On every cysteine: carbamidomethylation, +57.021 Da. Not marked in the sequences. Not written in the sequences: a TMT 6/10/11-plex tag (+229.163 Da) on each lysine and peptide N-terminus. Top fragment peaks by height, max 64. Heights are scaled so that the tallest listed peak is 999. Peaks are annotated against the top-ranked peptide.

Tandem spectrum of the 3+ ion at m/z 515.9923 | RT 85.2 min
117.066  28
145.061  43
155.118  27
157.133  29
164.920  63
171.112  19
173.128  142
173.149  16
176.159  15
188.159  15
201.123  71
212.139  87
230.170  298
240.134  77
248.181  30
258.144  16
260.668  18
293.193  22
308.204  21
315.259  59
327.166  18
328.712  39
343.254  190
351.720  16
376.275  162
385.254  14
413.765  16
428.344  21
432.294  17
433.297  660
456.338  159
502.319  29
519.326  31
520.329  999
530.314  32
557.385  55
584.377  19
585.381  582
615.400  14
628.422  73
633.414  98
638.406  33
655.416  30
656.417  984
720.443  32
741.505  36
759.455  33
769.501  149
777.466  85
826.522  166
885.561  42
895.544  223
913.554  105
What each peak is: y1 376.275, y2 433.297, y3 520.329, y3^2 260.668, y4 633.414, y5 720.443, y6 777.466, b1 343.254, b2 456.338, b3 585.381, b4 656.417, b5 769.501, b6 826.522, b7 913.554, y3-H2O 502.319, y4-H2O 615.400, y4-H2O^2 308.204, y5-H2O^2 351.720, y6-H2O 759.455, b4-H2O 638.406, b7-H2O 895.544, a1 315.259, a2 428.344, a3 557.385, a4 628.422, a5 741.505, a7 885.561, internal GS-CO 117.066, internal GS 145.061, internal IG 171.112, internal SL-CO 173.128, internal SL 201.123, internal IGS-H2O 240.134, internal IGS 258.144, tag ion 230.170
Best match: LLEAIGSLSGK (confidence 99%)
PTMs: only the fixed ones
Molecular formula: C64[13C]8H126N14[15N]2O20
Error: +0.5 ppm
Observed mass: 1544.955 Da
Order not shown by the fragments: none

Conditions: Sample from Mus musculus. The sample: material: CD4+ T cell blasts; extract: streptavidin affinity purification; mixed: p110δ-AviTag vs control pull-down, unstimulated vs TCR-stimulated. Digest: trypsin. Note that the data were acquired on Q Exactive Plus with HCD fragmentation.